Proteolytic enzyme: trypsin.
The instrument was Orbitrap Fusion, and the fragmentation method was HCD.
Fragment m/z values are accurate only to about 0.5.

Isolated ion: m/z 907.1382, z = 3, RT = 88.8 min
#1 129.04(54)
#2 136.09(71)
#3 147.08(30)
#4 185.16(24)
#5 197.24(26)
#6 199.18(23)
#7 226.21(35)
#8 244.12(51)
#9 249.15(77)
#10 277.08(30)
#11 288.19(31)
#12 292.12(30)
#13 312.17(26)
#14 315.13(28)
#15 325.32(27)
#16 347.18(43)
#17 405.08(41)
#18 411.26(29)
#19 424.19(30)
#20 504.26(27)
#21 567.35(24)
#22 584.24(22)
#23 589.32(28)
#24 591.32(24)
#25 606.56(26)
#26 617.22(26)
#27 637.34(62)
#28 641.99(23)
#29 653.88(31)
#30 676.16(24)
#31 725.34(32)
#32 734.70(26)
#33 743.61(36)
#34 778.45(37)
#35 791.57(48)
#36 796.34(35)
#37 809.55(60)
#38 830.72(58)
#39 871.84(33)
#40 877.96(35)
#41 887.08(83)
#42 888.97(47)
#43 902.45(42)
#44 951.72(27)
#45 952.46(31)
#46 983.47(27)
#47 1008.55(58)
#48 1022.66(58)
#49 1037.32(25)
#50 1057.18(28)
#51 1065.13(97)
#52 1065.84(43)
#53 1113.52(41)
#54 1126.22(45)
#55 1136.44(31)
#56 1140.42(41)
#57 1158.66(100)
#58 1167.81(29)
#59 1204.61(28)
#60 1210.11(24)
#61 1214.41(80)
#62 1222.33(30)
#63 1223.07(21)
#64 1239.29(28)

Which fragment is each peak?
y1 +K (147.08) | y3 +LS (347.18) | y5 +LE (589.32) | y11++ (637.34) | y13++ +PD (743.61) | y15++ +SS (830.72) | y16++ +L (887.08) | y17++ +E (951.72) | y18++ +N (1008.55) | y19++ +I (1065.13) | y21++ +QW (1222.33) | b2 +IY (277.08) | b3 +Q (405.08) | b4 +W (591.32) | b18++ (1065.84) | y1-H2O (129.04) | a2 (249.15) | Imm-Y (136.09)

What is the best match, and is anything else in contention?
IYQWINELSSPDTRENALLELSK
P(correct): 0.99

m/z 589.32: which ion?
At m/z 589.32 the ion is y5, which denotes the last 5 residues (LELSK), charge 1+.

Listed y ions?
y1, y3, y5, y11, y13, y15, y16, y17, y18, y19 and y21.

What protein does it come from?
CCR4-NOT transcription complex subunit 9 (cnot9, Q6IP65), residues 22 to 44 (other genes whose proteins hold it: 2).

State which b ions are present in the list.
b2, b3, b4 and b18.